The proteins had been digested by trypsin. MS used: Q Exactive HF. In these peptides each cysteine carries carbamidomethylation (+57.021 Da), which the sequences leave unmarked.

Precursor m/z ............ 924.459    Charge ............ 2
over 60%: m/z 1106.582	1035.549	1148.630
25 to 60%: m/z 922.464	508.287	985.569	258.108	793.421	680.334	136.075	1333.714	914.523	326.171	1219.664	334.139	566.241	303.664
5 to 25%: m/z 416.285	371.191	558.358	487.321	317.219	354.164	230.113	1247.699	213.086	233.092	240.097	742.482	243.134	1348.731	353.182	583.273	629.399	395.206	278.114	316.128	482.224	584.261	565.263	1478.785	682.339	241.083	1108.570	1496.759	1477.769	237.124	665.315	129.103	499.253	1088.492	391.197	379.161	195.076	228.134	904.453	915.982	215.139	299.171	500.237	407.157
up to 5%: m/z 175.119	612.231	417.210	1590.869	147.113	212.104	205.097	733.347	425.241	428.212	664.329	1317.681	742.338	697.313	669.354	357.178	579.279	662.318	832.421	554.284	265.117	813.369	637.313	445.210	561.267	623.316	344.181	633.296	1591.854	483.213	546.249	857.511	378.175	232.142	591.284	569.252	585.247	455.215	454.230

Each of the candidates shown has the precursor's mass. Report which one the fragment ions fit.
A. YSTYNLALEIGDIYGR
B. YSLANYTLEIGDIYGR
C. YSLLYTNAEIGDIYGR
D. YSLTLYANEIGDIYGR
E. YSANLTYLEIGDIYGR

Answer: A

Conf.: very strong, 99%
Assigned peaks:
y1 175.119
y2 232.142
y3 395.206
y4 508.287
y5 623.316
y6 680.334
y7 793.421
y8 922.464
y9 1035.549
y10 1106.582
y11 1219.664
y12 1333.714
y13 1496.759
b6 742.338
b7 813.369
y3-NH3 378.175
y6-H2O 662.318
y8-H2O 904.453
y13-H2O 1478.785
b2-H2O 233.092
b3-H2O 334.139
b5-NH3 612.231
int NLA 299.171
int TYN 379.161
int YNL 391.197
imm. Y 136.075
Probable second peptide in the scan: QEIETVYAGDIAAAVGLK (2+, m/z 924.49): y1 147.113, b2 258.108, y3 317.219, b3 371.191, y4 416.285, y5 487.321, b4 500.237, y6 558.358, y7 629.399, y8 742.482, y9 857.511, y11 985.569, y12 1148.630, y13 1247.699, y16 1590.869